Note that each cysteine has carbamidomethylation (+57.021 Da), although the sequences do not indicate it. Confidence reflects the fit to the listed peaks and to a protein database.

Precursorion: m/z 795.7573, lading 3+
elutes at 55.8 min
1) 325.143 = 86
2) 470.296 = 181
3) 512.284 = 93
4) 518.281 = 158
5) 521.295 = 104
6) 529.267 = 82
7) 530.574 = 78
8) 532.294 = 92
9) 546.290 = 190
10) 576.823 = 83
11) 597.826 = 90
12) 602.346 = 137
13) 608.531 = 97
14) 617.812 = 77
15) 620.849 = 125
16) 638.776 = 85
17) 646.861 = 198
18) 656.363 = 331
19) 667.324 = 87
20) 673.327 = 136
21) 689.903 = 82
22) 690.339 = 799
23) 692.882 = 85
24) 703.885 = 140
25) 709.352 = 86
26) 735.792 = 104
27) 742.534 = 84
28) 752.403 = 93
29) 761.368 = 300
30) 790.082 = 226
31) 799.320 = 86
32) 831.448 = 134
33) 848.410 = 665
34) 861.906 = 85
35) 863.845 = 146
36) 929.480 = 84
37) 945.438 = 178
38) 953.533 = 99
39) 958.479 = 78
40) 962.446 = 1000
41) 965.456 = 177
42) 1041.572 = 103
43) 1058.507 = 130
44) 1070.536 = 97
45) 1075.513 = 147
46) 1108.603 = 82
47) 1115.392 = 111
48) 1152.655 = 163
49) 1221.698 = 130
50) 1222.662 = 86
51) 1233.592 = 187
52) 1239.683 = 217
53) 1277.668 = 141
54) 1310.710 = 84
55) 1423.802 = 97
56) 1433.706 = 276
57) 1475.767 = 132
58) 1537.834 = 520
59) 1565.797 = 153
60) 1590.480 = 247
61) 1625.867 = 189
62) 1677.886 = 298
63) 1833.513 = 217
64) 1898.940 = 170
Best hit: VKLEPTNGISISAINSAGSGENVK
Match confidence: 90%
Modified residues: none
Molecular formula: C101H173N29O37
Calculated mass: 2384.2547 Da
Error: -1.9 ppm
Intensity explained: 57%
Bond coverage: 11 of 23
Measured neutral mass: 2384.250 Da
Peak annotations:
- 962.446: y(10)+
- 690.339: y(7)+
- 848.410: y(9)+
- 1537.834: b(15)+
- 761.368: y(8)+
- 1677.886: b(17)-H2O+
- 1433.706: y(15)+
- 790.082: p-NH3+++
- 1239.683: b(12)+
- 646.861: b(13)-H2O++
- 546.290: y(5)+
- 1233.592: y(13)+
- 470.296: b(4)+
- 1898.940: y(20)-NH3+
- 1152.655: b(11)+
- 1075.513: y(11)+
- 703.885: b(14)-NH3++
- 1058.507: y(11)-NH3+
- 1070.536: b(22)++
- 1423.802: b(14)+
- 1222.662: b(12)-NH3+
- 1310.710: b(13)+
- 576.823: b(11)++
- 529.267: y(5)-NH3+
- 958.479: y(20)++

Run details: Proteins were digested with trypsin. The mass spectrometer was timsTOF Pro.